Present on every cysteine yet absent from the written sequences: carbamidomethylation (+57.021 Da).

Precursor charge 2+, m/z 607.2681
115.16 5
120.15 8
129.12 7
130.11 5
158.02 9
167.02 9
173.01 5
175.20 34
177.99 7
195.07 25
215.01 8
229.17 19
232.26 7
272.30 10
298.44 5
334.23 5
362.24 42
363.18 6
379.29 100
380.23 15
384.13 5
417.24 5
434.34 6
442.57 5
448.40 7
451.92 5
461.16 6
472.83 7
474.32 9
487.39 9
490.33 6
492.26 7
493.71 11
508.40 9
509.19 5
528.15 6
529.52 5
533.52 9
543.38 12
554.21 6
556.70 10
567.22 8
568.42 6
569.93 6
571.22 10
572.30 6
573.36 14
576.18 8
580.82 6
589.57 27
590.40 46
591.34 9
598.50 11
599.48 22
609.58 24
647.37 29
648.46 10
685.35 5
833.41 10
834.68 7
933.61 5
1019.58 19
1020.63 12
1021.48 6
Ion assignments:
mz,ion
175.20,y1 +R
647.37,y5
833.41,y7 +AD
1019.58,y9 +SV
195.07,b2 +GH
567.22,b6
434.34,b5-H2O
167.02,a2
598.50,precursor-H2O++
648.46,y5 iso1
1020.63,y9 iso1
Best candidate: GHSVADPDEMR
ID confidence: 95%
Runners-up: n/a
Chemical formula: C48H76N16O19S; Precursor error: +1.9 ppm; Share of listed intensity explained: 22%; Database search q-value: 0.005; Protein's organism: Toxoplasma gondii; Stretches of unproven order: G1-H2, S3-V4, A5-D6, P7-M10

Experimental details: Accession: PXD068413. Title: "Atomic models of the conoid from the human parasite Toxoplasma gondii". This one is from Toxoplasma gondii. Enzyme: trypsin. The data come from Orbitrap Eclipse. The fragment scans are low resolution (about ±0.5 m/z).